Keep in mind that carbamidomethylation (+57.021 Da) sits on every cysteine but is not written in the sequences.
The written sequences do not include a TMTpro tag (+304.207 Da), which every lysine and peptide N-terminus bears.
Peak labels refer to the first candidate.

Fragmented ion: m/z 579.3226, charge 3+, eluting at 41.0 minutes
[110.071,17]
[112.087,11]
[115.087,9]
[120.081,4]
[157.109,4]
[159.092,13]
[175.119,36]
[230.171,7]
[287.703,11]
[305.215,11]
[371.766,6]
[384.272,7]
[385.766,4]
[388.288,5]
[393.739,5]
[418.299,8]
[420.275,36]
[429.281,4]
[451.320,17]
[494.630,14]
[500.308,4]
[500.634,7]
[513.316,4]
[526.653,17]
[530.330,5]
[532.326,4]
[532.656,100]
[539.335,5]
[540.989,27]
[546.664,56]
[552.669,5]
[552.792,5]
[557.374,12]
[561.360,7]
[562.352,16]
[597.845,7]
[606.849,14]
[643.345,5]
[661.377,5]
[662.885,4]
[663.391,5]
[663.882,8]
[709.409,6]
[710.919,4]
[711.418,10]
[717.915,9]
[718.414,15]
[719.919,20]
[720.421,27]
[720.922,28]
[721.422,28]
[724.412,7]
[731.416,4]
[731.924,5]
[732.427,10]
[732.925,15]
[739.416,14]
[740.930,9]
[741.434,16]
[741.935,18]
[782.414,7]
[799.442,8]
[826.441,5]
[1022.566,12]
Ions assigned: 175.12 [y1], 799.44 [y6], 418.30 [b1], 287.70 [b2++], 385.77 [b4++], 157.11 [y1-H2O], 782.41 [y6-NH3], 557.37 [b2-NH3], 420.28 [b5-H3PO4++], 597.85 [b8-H3PO4++], 546.66 [prec-H3PO4+++], 112.09 [R-NH3 immonium], 305.22 [cleaved tag]
Putative peptide: LRPVS[+79.9663]PEEIRR
Estimated confidence: very strong
Modifications: phosphorylation on S5; Theoretical neutral mass: 1734.9467 Da; Error: -0.4 ppm; Share of listed intensity explained: 26%; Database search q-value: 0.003; Source protein: Protein spire homolog 1 (SPIRE1, Q08AE8); Location: 383-393

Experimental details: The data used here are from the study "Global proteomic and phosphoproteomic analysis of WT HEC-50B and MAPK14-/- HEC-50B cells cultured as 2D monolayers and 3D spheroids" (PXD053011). The sample is from Homo sapiens. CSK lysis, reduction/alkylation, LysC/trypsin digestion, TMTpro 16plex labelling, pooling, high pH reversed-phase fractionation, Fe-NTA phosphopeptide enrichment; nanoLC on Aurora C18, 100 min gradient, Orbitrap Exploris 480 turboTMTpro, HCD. The digesting enzyme was trypsin. Fragment spectra were generated by HCD and measured on Orbitrap Exploris 480.